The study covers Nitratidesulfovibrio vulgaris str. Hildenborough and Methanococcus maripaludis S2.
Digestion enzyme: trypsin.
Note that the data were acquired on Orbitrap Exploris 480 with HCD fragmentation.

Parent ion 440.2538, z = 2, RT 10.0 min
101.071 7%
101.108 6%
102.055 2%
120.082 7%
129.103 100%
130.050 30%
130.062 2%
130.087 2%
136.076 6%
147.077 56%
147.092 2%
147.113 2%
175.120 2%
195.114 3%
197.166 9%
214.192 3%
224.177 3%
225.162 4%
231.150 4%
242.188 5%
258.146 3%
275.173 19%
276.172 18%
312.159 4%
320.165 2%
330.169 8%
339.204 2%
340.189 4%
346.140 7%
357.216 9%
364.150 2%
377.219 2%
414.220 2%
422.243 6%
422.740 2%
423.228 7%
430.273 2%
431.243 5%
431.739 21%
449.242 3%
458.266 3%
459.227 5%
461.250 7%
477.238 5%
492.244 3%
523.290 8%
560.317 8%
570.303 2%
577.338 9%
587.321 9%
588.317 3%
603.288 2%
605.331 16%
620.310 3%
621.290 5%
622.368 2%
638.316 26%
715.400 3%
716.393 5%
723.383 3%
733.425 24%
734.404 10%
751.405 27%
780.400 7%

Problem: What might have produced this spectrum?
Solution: KLDTFKQ - 0.99

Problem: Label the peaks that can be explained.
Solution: {"immonium Q": 101.07, "a1+": 101.11, "immonium F": 120.08, "y1-NH3+": 130.05, "y1+": 147.08, "a2+": 214.19, "b2-H2O+": 224.18, "b2-NH3+": 225.16, "b2+": 242.19, "y2-NH3+": 258.15, "y2+": 275.17, "int. FK": 276.17, "int. LDT-H2O": 312.16, "int. LDT": 330.17, "b3-H2O+": 339.20, "b3-NH3+": 340.19, "int. DTF-H2O": 346.14, "b3+": 357.22, "int. DTF": 364.15, "int. TFK": 377.22, "y3+": 422.24, "precursor-H2O++": 431.24, "precursor-NH3++": 431.74, "b4+": 458.27, "int. LDTF": 477.24, "int. DTFK": 492.24, "y4+": 523.29, "a5+": 577.34, "b5-H2O+": 587.32, "b5+": 605.33, "y5-H2O+": 620.31, "y5-NH3+": 621.29, "y5+": 638.32, "b6-NH3+": 716.39, "b6+": 733.43, "y6+": 751.41}